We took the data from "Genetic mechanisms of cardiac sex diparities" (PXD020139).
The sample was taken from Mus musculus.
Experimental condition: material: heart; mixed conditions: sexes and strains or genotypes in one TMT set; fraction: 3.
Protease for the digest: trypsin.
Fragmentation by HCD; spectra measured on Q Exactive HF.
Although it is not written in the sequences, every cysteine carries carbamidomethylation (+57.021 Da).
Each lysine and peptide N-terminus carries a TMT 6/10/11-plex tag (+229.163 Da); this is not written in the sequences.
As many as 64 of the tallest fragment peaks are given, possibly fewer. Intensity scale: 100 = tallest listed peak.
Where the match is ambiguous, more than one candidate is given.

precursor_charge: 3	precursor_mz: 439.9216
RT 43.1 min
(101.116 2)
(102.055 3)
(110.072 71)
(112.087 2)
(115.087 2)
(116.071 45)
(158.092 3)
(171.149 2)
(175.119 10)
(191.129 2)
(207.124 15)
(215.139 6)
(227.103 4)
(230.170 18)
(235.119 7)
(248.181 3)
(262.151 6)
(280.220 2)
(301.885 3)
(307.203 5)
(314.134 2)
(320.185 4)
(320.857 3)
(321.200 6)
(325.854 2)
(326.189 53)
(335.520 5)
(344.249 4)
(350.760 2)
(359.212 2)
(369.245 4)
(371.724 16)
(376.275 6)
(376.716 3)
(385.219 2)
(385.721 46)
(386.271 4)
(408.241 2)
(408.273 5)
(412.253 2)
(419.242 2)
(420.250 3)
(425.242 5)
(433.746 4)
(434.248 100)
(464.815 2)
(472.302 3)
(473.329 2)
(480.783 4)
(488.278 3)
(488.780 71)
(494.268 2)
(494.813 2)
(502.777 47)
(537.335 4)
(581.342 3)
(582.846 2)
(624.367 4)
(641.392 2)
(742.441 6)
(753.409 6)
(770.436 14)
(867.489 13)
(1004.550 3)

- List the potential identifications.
  RPASEPHVVP - firm

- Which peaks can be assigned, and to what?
  102.06 immonium E
110.07 immonium H
112.09 immonium R-NH3
116.07 y1
207.12 int PH-CO
215.14 y2
227.10 int EP
230.17 cleaved tag
235.12 int PH
314.13 int SEP
321.20 b4 2+
376.72 b5-H2O 2+
385.72 b5 2+
386.27 b1
425.24 b6-H2O 2+
434.25 b6 2+
494.27 b7-NH3 2+
502.78 b7 2+
537.34 b3-NH3
624.37 b4-NH3
641.39 b4
742.44 a5
753.41 b5-NH3
770.44 b5
867.49 b6
1004.55 b7

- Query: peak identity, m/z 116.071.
  That peak, m/z 116.071, is y1: the last residue (P), charge 1+.

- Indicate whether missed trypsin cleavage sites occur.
  No.

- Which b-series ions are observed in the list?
  b1, b4, b5, b6 and b7.

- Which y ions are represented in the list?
  y1 and y2.